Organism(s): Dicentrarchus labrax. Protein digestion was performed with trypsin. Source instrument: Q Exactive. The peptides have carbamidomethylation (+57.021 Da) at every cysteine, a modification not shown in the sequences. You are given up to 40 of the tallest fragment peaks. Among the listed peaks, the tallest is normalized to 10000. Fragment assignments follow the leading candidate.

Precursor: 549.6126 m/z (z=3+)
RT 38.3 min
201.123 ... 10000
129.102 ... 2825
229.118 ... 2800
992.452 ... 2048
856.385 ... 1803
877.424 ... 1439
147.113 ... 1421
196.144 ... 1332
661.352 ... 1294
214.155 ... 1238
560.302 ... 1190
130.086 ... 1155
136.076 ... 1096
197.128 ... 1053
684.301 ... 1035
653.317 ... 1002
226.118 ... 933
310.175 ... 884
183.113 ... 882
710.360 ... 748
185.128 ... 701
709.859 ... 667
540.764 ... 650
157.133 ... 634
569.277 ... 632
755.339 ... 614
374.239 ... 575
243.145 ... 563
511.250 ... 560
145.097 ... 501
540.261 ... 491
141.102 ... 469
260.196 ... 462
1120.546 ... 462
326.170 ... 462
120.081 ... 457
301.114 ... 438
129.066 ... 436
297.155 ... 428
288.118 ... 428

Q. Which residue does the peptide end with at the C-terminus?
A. K, that is, lysine.

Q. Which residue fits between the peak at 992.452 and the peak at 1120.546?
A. The gap comes to 128.094. The residue that fits is lysine (K), residue mass 128.095.

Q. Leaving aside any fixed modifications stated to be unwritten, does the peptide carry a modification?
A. Nope.

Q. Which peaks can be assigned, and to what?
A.
- 147.113: y1+
- 260.196: y2+
- 374.239: y3+
- 560.302: y5+
- 661.352: y6+
- 877.424: y8+
- 992.452: y9+
- 1120.546: y10+
- 653.317: y12++
- 709.859: y13++
- 229.118: b2+
- 129.102: y1-H2O+
- 130.086: y1-NH3+
- 201.123: a2+
- 157.133: internal LA-CO
- 185.128: internal LA
- 243.145: internal NK
- 288.118: internal ETG
- 301.114: internal GEN
- 710.360: y13++ iso1

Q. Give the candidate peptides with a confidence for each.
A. DLLANKDSETGENIK, firm